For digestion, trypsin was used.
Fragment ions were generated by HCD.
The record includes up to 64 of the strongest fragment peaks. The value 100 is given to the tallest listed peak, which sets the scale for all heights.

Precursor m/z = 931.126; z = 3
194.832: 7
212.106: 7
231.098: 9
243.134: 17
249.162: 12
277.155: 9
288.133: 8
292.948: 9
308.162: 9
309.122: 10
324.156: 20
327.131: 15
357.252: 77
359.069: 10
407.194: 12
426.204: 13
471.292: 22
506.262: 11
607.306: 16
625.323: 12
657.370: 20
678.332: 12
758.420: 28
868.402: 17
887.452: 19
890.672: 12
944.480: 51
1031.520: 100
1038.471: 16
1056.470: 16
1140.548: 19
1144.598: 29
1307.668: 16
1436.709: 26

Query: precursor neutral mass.
2790.356 Da = 3 × (m/z − 1.00728).

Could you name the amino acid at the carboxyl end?
Lysine, written K.

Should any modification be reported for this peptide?
No, nothing to report.

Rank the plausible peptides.
ETNPPETVTSWIEYLSGETWNPLK
Conf.: very strong
Other candidates: nothing close

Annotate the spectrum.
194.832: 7 unknown
212.106: 7 unknown
231.098: 9 b_2
243.134: 17 int IE
249.162: 12 int YL-CO
277.155: 9 int YL
288.133: 8 int TW
292.948: 9 unknown
308.162: 9 unknown
309.122: 10 unknown
324.156: 20 int PPE
327.131: 15 b_3-H2O
357.252: 77 y_3
359.069: 10 unknown
407.194: 12 unknown
426.204: 13 unknown
471.292: 22 y_4
506.262: 11 unknown
607.306: 16 unknown
625.323: 12 int PPETVT
657.370: 20 y_5
678.332: 12 unknown
758.420: 28 y_6
868.402: 17 b_8
887.452: 19 y_7
890.672: 12 unknown
944.480: 51 y_8
1031.520: 100 y_9
1038.471: 16 b_10-H2O
1056.470: 16 b_10
1140.548: 19 unknown
1144.598: 29 y_10
1307.668: 16 y_11
1436.709: 26 y_12